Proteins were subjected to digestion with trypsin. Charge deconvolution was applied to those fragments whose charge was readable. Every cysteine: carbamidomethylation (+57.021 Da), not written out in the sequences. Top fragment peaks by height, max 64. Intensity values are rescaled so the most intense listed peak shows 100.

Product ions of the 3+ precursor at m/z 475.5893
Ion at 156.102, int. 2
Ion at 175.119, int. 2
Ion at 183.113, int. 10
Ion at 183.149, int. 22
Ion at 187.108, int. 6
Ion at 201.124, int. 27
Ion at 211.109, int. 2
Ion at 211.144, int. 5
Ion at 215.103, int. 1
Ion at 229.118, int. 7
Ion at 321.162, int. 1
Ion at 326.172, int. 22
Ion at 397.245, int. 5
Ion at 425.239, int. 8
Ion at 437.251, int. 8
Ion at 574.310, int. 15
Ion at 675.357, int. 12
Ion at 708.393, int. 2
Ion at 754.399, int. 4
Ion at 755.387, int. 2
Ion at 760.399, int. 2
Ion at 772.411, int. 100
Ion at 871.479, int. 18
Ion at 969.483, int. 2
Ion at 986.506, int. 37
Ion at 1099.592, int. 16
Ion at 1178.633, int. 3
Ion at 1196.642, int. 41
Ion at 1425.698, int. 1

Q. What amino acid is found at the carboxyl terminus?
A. Arginine, symbol R.

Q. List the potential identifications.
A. EVPIDVPTHVYR
ID confidence: very strong

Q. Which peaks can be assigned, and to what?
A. [(175.119, "y1"), (183.149, "internal-PI-28"), (187.108, "internal-DV-28"), (201.124, "a2"), (211.109, "b2-18"), (211.144, "internal-PI"), (215.103, "internal-DV"), (229.118, "b2"), (326.172, "b3"), (425.239, "internal-VPID"), (437.251, "y3"), (574.310, "y4"), (675.357, "y5"), (754.399, "y6-18"), (755.387, "y6-17"), (772.411, "y6"), (871.479, "y7"), (969.483, "y8-17"), (986.506, "y8"), (1099.592, "y9"), (1178.633, "y10-18"), (1196.642, "y10")]

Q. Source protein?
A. Nesprin-1-like isoform X1 (LOC113497210, A0A7E5VVT2, Trichoplusia ni), residues 8059 to 8070.

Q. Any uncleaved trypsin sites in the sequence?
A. It has none.